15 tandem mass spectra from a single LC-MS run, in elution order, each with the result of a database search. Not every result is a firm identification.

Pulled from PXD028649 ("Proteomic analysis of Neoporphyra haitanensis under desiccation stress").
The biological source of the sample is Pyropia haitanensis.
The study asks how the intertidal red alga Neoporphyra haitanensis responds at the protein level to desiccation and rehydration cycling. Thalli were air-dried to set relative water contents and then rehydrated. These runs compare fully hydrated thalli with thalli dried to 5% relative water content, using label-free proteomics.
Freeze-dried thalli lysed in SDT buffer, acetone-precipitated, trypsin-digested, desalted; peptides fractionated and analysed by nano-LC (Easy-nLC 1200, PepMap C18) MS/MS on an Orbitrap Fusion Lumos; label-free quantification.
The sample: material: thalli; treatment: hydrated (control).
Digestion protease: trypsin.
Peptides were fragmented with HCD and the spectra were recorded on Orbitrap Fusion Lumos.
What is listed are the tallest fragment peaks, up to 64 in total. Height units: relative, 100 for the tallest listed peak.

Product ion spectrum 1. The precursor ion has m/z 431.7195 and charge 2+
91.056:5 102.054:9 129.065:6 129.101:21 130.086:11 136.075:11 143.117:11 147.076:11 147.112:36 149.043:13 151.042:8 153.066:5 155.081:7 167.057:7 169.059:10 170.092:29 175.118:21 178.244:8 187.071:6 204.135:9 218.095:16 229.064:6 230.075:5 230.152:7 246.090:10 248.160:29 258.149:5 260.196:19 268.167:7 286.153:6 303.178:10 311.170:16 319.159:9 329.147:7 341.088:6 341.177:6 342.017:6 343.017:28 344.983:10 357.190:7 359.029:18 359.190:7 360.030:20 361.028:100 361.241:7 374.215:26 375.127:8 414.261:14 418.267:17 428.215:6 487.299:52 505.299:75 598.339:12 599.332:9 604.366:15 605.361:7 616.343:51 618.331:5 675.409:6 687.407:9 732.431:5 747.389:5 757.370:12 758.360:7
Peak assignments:
- 175.118: y1 +R
- 303.178: y2 +Q
- 374.215: y3 +A
- 487.299: y4 +I
- 616.343: y5 +E
- 747.389: y6 +M
- 246.090: b2 +NM
- 375.127: b3 +E
- 286.153: y2-17
- 357.190: y3-17
- 598.339: y5-18
- 229.064: b2-17
- 218.095: a2
- 102.054: imm E
Top candidate: NMEIAQR as its M+1 isotope, near certain
PTMs: none; Bond coverage: 6 of 6; From protein: Uncharacterized protein (I4F81_011052, A0ACC3CEF4); Measured neutral mass: 861.424 Da (M+1 peak); Order not fixed by the main ion series: none

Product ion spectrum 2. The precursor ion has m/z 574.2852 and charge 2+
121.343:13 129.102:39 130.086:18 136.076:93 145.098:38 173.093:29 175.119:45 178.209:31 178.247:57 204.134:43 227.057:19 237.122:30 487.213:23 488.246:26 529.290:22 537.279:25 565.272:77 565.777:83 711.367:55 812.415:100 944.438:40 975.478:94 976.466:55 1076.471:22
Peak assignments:
- 204.134: y2 +GK
- 711.367: y7
- 812.415: y8 +T
- 975.478: y9 +Y
- 488.246: y9^2
- 173.093: b2 +AT
- 944.438: b9
- 129.102: y1-18
- 130.086: y1-17
- 145.098: a2
- 565.777: p-17^2
- 136.076: imm Y
Top candidate: ATYTLSGVEGK with a sodium ion in place of a proton (+21.982 Da) (unlocalised), toss-up
Measured neutral mass: 1146.556 Da

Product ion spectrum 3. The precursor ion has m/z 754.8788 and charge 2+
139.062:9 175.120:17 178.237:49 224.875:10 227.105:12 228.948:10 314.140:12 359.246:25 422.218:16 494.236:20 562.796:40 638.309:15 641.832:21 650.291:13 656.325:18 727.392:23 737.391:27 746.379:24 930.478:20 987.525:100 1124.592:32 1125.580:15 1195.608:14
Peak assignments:
- 175.120: y1 +R
- 359.246: y3 +IA
- 987.525: y10
- 1124.592: y11 +H
- 562.796: y11^2
- 1195.608: y12 +A
- 641.832: y13^2 +S
- 227.105: b2 +PE
- 314.140: b3 +S
- 650.291: b7
- 746.379: p-17^2
Top candidate: PESAHGANTGLDIAR, near certain
PTMs: none; Bond coverage: 7 of 14; From protein: Cytosolic ascorbate peroxidase (APX, B3VT95); Measured neutral mass: 1507.743 Da; Order not fixed by the main ion series: P1-E2, G6-A7, N8-D12, I13-A14

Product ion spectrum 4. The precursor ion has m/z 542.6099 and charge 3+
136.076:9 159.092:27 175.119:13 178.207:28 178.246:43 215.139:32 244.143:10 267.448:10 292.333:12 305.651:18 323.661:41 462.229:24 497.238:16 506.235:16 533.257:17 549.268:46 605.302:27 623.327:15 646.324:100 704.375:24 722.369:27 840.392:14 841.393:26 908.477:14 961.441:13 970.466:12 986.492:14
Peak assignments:
- 175.119: y1 +R
- 462.229: y4 +TGE
- 549.268: y5 +S
- 646.324: y6 +P
- 323.661: y6^2
- 623.327: b6
- 722.369: b7 +V
- 908.477: b8 +W
- 506.235: b5-18
- 605.302: b6-18
- 704.375: b7-18
- 159.092: imm W
Top candidate: EGVTHVVWAPSTGER as its M+1 isotope, near certain
PTMs: none; Bond coverage: 7 of 14; From protein: Uncharacterized protein (I4F81_000318, A0ACC3BJG2); Measured neutral mass: 1624.808 Da (M+1 peak); Order not fixed by the main ion series: E1-V6, T12-E14

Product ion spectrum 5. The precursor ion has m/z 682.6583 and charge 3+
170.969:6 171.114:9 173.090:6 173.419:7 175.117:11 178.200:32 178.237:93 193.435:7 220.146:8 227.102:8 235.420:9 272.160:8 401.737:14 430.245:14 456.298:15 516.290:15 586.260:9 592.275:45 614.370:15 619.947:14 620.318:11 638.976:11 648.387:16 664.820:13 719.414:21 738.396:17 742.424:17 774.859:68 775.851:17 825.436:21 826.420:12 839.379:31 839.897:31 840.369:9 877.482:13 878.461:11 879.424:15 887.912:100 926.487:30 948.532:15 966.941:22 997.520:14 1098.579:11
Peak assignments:
- 175.117: y1 +R
- 456.298: y4 +PAL
- 614.370: y6 +GT
- 742.424: y7 +Q
- 664.820: y13^2
- 774.859: y15^2 +GY
- 839.379: y16^2 +E
- 887.912: y17^2 +P
- 592.275: y17^3
- 966.941: y19^2 +GT
- 171.114: b2 +LG
- 272.160: b3 +T
Top candidate: LGTPEGYSGYGAEQGTPALR + a sodium ion in place of a proton (+21.982 Da) (site open), very likely
From protein: Uncharacterized protein (I4F81_006830, A0ACC3C2U9); Measured neutral mass: 2044.953 Da

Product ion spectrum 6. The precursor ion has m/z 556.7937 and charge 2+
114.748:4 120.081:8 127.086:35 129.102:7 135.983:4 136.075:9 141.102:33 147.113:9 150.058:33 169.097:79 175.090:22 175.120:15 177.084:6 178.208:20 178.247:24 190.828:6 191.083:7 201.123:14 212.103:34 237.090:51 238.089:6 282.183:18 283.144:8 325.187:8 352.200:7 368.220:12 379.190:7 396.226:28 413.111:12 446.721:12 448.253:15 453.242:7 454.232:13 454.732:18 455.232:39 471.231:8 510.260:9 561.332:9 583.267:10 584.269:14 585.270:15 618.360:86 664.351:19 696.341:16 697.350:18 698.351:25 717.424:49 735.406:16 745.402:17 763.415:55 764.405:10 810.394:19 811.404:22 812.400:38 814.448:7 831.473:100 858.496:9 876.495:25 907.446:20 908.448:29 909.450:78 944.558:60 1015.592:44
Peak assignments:
- 150.058: y1 +M
- 237.090: y2 +S
- 352.200: b3 +LTH
- 453.242: b4 +T
- 510.260: b5 +G
- 664.351: b7 +PG
- 763.415: b8 +V
- 876.495: b9 +L
- 745.402: b8-18
- 858.496: b9-18
Top candidate: LTHTGPGVLSM, near certain
PTMs: none; Bond coverage: 7 of 10; Measured neutral mass: 1111.573 Da; Order not fixed by the main ion series: L1-H3, P6-G7

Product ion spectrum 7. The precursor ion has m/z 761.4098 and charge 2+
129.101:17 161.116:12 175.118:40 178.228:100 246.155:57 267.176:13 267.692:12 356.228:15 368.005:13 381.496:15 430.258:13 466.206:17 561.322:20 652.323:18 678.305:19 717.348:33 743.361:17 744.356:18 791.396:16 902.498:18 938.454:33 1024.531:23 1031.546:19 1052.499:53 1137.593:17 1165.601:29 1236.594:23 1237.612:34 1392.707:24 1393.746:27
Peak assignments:
- 175.118: y1 +R
- 246.155: y2 +A
- 678.305: y6
- 938.454: y8 +FI
- 1052.499: y9 +N
- 1392.707: y13
- 356.228: b4
Top candidate: KGVAINFITSEDAR as its M+1 isotope, near certain
PTMs: none; Bond coverage: 7 of 13; Measured neutral mass: 1520.805 Da (M+1 peak); Order not fixed by the main ion series: G2-A4, F7-I8, T9-D12

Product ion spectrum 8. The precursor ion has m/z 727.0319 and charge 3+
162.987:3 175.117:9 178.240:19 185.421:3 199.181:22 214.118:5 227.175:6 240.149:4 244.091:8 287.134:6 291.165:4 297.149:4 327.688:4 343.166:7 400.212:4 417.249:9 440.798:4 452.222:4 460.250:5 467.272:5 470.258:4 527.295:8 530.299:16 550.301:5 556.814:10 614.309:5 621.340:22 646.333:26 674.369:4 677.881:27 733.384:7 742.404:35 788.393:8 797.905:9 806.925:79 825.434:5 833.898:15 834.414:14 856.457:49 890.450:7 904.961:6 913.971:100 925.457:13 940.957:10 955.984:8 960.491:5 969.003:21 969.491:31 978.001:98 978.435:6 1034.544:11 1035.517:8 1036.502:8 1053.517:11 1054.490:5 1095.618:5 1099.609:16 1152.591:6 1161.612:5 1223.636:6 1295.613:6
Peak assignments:
- 175.117: y1 +R
- 460.250: y4 +LGD
- 788.393: y8
- 925.457: y9 +H
- 1053.517: y10 +Q
- 1152.591: y11 +V
- 1223.636: y12 +A
- 833.898: y17^2
- 890.450: y18^2 +L
- 940.957: y19^2 +T
- 400.212: b4
- 1035.517: y10-18
- 1036.502: y10-17
Top candidate: IGQTLN[Deamidated]DAAAAVQHGAAELGDR, very likely
PTMs: deamidation on N6; Bond coverage: 10 of 21; From protein: Uncharacterized protein (I4F81_008190, A0ACC3C6P9); Measured neutral mass: 2178.074 Da; Order not fixed by the main ion series: I1-Q3, N6-A10, G15-E18, L19-D21

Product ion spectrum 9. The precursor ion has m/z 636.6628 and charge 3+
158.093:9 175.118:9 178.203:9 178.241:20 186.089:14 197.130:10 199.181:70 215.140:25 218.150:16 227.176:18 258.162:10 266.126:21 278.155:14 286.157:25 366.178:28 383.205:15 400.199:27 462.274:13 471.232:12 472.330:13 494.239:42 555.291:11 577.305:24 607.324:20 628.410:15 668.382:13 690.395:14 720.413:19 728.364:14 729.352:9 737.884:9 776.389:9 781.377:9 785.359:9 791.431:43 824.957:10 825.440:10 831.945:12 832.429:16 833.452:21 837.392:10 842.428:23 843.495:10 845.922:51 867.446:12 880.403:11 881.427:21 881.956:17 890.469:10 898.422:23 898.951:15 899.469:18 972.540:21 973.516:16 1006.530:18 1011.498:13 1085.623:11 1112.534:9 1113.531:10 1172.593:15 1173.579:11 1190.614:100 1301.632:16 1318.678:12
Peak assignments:
- 218.150: y2 +AK
- 898.422: y8
- 1011.498: y9 +L
- 1112.534: y10 +T
- 555.291: b5
- 278.155: b5^2
- 668.382: b6 +I
- 737.884: b13^2
- 845.922: b15^2 +SE
- 881.427: b16^2 +A
- 880.403: y8-18
- 867.446: y16-18^2
- 729.352: b13-17^2
- 837.392: b15-17^2
- 1113.531: y10 13C
Top candidate: RPAETIQTLLEAESEAK + a sodium ion in place of a proton (+21.982 Da) (site open), very likely
From protein: Uncharacterized protein (I4F81_001501, A0ACC3BLW1); Measured neutral mass: 1906.967 Da

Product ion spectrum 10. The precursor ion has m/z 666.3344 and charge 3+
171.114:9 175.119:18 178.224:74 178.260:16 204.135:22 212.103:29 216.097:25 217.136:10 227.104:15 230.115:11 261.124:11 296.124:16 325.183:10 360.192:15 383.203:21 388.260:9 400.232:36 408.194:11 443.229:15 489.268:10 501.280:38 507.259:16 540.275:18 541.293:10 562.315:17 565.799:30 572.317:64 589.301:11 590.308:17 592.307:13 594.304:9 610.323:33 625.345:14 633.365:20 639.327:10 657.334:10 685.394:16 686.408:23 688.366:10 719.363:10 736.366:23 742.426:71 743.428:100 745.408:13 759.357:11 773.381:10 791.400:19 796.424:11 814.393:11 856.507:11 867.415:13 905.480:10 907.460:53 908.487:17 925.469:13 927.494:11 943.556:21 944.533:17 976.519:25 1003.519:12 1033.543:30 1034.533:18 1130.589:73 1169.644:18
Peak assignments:
- 204.135: y2 +GK
- 388.260: y4 +AI
- 562.315: y6 +SS
- 633.365: y7 +A
- 796.424: y8 +Y
- 976.519: y10 +PT[Dehydrated]
- 1033.543: y11 +G
- 1130.589: y12 +P
- 565.799: y12^2
- 925.469: y18^2
- 408.194: b3 +FPY
- 507.259: b4 +V
- 736.366: b6 +TQ
- 867.415: b7 +M
- 590.308: b5-18
- 217.136: a2
- 360.192: int PYV
- 589.301: int PYVTQ
Top candidate: FPYVTQMPGPT[Dehydrated]YASSAIGK, very likely
PTMs: dehydration on T11; Bond coverage: 12 of 18; From protein: C-phycocyanin alpha chain (cpcA, Q1XDA9); Measured neutral mass: 1995.981 Da; Order not fixed by the main ion series: P2-Y3, T5-Q6, P10-T11, A16-I17, G18-K19

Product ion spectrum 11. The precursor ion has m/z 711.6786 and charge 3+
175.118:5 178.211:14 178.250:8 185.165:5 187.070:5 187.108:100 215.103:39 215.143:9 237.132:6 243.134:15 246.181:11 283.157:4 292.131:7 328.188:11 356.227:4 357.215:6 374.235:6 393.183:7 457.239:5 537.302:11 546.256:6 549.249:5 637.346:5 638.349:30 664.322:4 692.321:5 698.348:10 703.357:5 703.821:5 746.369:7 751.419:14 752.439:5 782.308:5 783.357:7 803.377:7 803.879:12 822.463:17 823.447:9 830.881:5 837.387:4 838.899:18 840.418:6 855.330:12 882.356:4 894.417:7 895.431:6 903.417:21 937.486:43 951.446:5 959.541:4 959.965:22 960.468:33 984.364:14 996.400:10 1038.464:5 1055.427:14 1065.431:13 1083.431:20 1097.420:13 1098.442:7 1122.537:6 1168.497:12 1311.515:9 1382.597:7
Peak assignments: no assignments
Top candidate: no confident match
Measured neutral mass: 2132.014 Da

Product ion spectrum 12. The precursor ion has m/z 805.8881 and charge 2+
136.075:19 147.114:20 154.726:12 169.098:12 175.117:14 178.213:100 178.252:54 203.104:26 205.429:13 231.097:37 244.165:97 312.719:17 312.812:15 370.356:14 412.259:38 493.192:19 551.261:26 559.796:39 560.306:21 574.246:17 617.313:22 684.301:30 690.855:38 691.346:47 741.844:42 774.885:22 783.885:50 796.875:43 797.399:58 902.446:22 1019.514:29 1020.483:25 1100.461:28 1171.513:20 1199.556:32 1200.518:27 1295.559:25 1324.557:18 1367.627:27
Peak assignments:
- 147.114: y1 +K
- 244.165: y2 +P
- 412.259: y4 +PA
- 1019.514: y9
- 559.796: y10^2 +V
- 617.313: y11^2 +D
- 690.855: y12^2 +F
- 231.097: b2 +TE
- 493.192: b4 +FD
- 691.346: b6 +VV
- 1100.461: b9 +LE[Cation:Ca]E
- 1367.627: b12 +VPA
- 902.446: y8-18
- 574.246: b5-18
- 203.104: a2
- 796.875: p-18^2
Top candidate: TEFDVVLEEVPAPK, carrying a calcium ion in place of two protons (+37.947 Da) at an undetermined site, very likely
Measured neutral mass: 1609.762 Da

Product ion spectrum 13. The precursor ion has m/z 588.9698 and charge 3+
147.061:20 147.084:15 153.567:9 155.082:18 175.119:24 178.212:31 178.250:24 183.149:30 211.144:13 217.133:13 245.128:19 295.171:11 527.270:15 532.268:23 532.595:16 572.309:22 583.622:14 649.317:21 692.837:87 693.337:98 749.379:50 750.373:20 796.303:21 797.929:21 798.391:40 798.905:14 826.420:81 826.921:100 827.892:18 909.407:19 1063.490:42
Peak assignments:
- 175.119: y1 +R
- 295.171: y5^2
- 649.317: y12^2
- 692.837: y13^2 +S
- 749.379: y14^2 +L
- 532.268: y15^3 +P
- 826.420: y16^2 +G
- 572.309: y5-17
- 693.337: y13^2 13C
- 826.921: y16^2 13C
Top candidate: IGPLSLESQGGDPFLGR, carrying a sodium ion in place of a proton (+21.982 Da) at an undetermined site, toss-up
Measured neutral mass: 1763.888 Da

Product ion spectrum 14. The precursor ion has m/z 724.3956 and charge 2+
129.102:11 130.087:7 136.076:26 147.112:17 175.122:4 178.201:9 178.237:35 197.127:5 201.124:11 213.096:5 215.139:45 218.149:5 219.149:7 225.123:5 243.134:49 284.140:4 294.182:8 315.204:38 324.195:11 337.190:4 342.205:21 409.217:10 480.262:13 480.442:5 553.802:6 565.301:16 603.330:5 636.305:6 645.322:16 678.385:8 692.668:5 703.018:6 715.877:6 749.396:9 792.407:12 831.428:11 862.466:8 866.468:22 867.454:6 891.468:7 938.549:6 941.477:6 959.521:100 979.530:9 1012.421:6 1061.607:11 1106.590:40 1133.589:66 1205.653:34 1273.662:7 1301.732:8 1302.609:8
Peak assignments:
- 147.112: y1 +K
- 218.149: y2 +A
- 315.204: y3 +P
- 636.305: y6 +SPD[Cation:Na]
- 862.466: y8 +IL
- 959.521: y9 +P
- 480.262: y9^2
- 1106.590: y10 +F
- 553.802: y10^2
- 1205.653: y11 +V
- 603.330: y11^2
- 243.134: b2 +EI
- 342.205: b3 +V
- 1133.589: b10
- 129.102: y1-18
- 130.087: y1-17
- 201.124: y2-17
- 1301.732: y12-17
- 225.123: b2-18
- 324.195: b3-18
- 215.139: a2
- 715.877: p-17^2
- 645.322: int PILSPD[Cation:Na]
Top candidate: EIVFPILSPDPAK and a sodium ion in place of a proton (+21.982 Da), position not fixed by the fragments, very likely
Measured neutral mass: 1446.777 Da

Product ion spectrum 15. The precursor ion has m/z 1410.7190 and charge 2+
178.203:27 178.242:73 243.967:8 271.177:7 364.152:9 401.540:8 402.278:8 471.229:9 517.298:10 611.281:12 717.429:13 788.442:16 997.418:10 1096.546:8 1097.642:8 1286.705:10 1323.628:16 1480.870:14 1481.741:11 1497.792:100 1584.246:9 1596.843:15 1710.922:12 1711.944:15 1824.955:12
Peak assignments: no assignments
Top candidate: no reliable match
Measured neutral mass: 2819.423 Da